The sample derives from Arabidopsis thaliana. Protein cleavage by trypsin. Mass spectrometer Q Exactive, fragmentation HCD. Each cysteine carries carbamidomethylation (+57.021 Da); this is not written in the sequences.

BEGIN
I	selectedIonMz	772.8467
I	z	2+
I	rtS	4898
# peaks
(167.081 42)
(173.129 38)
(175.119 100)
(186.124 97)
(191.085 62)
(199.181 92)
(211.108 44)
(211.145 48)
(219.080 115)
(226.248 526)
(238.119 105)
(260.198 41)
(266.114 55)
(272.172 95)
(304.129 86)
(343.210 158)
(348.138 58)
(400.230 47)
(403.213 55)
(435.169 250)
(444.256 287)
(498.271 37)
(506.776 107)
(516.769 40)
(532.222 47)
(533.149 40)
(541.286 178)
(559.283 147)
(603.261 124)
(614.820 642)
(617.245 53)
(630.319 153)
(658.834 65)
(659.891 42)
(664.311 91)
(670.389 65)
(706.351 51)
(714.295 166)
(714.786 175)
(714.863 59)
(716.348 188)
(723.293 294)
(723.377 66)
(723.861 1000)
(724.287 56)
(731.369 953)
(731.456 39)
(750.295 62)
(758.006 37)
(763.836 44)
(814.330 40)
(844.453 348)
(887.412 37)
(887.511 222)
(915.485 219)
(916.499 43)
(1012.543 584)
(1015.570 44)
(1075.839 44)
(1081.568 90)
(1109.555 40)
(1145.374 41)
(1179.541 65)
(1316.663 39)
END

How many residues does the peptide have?
Number of residues: 14.

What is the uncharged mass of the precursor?
It comes to 1543.679 Da, via (m/z − 1.00728) × 2.

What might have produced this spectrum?
1. MSFS(ph)PAITADTPAR, 0.99

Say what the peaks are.
175.119 is y1+; 191.085 is a2+; 219.080 is b2+; 343.210 is y3+; 348.138 is b3-H2O+; 435.169 is b4-H3PO4+; 444.256 is y4+; 506.776 is y10++; 532.222 is b5-H3PO4+; 533.149 is b4+; 541.286 is y11-H3PO4++; 559.283 is y5+; 603.261 is b6-H3PO4+; 614.820 is y12-H3PO4++; 630.319 is y6+; 716.348 is b7-H3PO4+; 723.861 is prec-H3PO4++; 731.369 is y7+; 763.836 is prec-H2O++; 844.453 is y8+; 915.485 is y9+; 1012.543 is y10+; 1081.568 is y11-H3PO4+; 1179.541 is y11+

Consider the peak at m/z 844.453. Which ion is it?
m/z 844.453 = y8+; the last 8 residues (ITADTPAR), charge 1+.

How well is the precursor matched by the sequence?
+3.0 ppm, based on a calculated m/z of 772.8444.

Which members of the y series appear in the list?
y1, y3, y4, y5, y6, y7, y8, y9, y10 and y11.

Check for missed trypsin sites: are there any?
No site was missed.